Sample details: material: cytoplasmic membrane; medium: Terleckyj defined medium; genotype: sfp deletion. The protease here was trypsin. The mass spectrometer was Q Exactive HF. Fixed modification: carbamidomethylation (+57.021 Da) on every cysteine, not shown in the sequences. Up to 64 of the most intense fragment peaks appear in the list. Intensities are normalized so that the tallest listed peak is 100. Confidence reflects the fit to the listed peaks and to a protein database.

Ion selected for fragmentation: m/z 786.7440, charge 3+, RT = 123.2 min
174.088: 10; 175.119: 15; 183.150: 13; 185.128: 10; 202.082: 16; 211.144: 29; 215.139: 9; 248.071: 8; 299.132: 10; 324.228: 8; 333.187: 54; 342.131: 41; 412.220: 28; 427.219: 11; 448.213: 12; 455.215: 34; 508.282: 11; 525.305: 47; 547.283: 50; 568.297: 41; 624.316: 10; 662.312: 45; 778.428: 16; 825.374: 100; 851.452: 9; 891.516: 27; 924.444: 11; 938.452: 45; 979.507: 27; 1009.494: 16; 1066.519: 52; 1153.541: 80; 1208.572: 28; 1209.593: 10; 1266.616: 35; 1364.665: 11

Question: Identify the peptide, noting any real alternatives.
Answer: NSPLIPEDIIISGAIYDVDTGR 99%

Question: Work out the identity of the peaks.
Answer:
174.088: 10 [a(2)]; 175.119: 15 [y(1)]; 183.150: 13 [internal PL-28]; 185.128: 10 [internal AI]; 202.082: 16 [b(2)]; 211.144: 29 [internal PL]; 215.139: 9 [?]; 248.071: 8 [?]; 299.132: 10 [b(3)]; 324.228: 8 [internal PLI]; 333.187: 54 [y(3)]; 342.131: 41 [internal PED]; 412.220: 28 [b(4)]; 427.219: 11 [?]; 448.213: 12 [y(4)]; 455.215: 34 [internal IPED]; 508.282: 11 [b(5)-17]; 525.305: 47 [b(5)]; 547.283: 50 [y(5)]; 568.297: 41 [internal PEDII]; 624.316: 10 [?]; 662.312: 45 [y(6)]; 778.428: 16 [?]; 825.374: 100 [y(7)]; 851.452: 9 [?]; 891.516: 27 [?]; 924.444: 11 [?]; 938.452: 45 [y(8)]; 979.507: 27 [b(9)]; 1009.494: 16 [y(9)]; 1066.519: 52 [y(10)]; 1153.541: 80 [y(11)]; 1208.572: 28 [?]; 1209.593: 10 [?]; 1266.616: 35 [y(12)]; 1364.665: 11 [?]